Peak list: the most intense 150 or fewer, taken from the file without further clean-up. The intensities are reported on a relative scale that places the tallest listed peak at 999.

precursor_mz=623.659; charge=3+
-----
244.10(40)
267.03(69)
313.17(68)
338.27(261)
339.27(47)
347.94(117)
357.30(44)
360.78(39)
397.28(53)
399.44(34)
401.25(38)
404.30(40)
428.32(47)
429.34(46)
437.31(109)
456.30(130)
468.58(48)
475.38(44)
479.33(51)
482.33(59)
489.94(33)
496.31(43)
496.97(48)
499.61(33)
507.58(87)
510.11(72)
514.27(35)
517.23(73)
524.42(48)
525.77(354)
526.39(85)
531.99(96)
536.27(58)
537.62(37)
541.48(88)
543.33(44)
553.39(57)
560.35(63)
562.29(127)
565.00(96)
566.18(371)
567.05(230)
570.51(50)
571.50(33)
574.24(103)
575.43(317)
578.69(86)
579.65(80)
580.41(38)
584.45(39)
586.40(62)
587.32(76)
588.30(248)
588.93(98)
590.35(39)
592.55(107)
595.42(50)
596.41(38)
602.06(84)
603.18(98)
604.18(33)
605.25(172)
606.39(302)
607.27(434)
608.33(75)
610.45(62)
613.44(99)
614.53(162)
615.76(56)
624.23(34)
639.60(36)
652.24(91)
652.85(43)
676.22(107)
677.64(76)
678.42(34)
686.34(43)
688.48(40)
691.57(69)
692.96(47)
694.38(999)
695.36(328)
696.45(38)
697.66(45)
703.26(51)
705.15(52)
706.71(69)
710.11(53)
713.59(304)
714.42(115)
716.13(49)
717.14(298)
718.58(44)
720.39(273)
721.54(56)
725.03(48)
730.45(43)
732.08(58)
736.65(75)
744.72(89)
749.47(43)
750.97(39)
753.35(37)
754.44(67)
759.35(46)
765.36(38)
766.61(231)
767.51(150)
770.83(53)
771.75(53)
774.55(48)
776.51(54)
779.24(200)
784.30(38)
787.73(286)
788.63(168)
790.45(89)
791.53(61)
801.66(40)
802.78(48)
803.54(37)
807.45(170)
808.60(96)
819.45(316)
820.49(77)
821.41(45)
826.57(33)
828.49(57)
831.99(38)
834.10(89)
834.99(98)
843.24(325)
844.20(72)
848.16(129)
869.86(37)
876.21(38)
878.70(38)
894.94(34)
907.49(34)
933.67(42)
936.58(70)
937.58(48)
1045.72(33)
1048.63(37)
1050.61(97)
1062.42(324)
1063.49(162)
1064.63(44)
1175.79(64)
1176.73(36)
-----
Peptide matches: {"ALQMYLVNEIQEVYR": "99%"}
Calculated monoisotopic mass: 1867.9502 Da
Explained intensity: 48%
Bond coverage: 13 of 14
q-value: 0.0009
From protein: DNA-directed RNA polymerase subunit beta' (rpoC, A0A4Q0T5L3)
Observed mass: 1867.955 Da
Assigned peaks: [(338.27, "y2"), (437.31, "y3"), (566.18, "y4"), (694.38, "y5"), (807.45, "y6"), (936.58, "y7"), (1050.61, "y8"), (525.77, "y8++"), (575.43, "y9++"), (713.59, "y11++"), (779.24, "y12++"), (843.24, "y13++"), (313.17, "b3"), (607.27, "b5"), (720.39, "b6"), (819.45, "b7"), (1062.42, "b9"), (531.99, "b9++"), (588.30, "b10++"), (652.24, "b11++"), (717.14, "b12++"), (766.61, "b13++"), (848.16, "b14++"), (790.45, "y6-NH3"), (834.10, "y13-H2O++"), (608.33, "b5 isotope"), (695.36, "y5 isotope"), (721.54, "b6 isotope"), (808.60, "y6 isotope"), (820.49, "b7 isotope"), (937.58, "y7 isotope"), (1063.49, "b9 isotope")]

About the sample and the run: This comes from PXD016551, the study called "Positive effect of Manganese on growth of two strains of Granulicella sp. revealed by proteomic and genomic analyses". Source species: Granulicella sp. Conditions of this sample: strain: WH15; genome: CP042596; material: cells (cytosolic protein extract); time: day 4 of growth; medium: PSYL5 medium. Digestion of the proteins employed trypsin. Fragmentation: CID; instrument: LTQ Orbitrap Velos. Fragment tolerance: 0.5 m/z.